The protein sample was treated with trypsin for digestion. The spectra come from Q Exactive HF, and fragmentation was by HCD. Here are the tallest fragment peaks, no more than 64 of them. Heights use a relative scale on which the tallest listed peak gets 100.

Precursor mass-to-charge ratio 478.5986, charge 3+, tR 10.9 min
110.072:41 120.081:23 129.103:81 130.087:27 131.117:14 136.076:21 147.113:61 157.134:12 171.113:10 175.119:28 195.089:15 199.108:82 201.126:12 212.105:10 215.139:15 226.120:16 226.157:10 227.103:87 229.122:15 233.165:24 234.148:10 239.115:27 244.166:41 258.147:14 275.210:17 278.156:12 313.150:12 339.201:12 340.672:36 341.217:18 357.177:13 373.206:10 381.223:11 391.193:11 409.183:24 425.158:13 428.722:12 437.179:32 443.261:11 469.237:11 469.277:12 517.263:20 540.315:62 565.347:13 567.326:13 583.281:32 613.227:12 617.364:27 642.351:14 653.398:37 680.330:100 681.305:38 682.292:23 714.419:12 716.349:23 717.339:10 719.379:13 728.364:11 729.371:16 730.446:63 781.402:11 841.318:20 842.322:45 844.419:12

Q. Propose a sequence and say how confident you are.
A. {"KVSPGALTPSDHPK": "99%"}

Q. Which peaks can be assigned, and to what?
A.
147.113	y1
244.166	y2
381.223	y3
583.281	y5
680.330	y6
340.672	y6 2+
391.193	y7 2+
469.277	b5
540.315	b6
653.398	b7
129.103	y1-H2O
130.087	y1-NH3
226.157	y2-H2O
226.120	internal PGA
313.150	internal SPGA
339.201	internal PGAL
437.179	internal PSDH
110.072	imm. H

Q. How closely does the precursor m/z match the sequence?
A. Using the theoretical m/z of 478.5964, one obtains an error of +4.6 ppm.

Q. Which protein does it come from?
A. KIAA1217 (KIAA1217, A0A3Q1N716), residues 1198 to 1211.

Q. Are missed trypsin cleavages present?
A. n = 1; after K1.

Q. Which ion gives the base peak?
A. Peak m/z 680.330 -> y6: the last 6 residues (PSDHPK), charge 1+.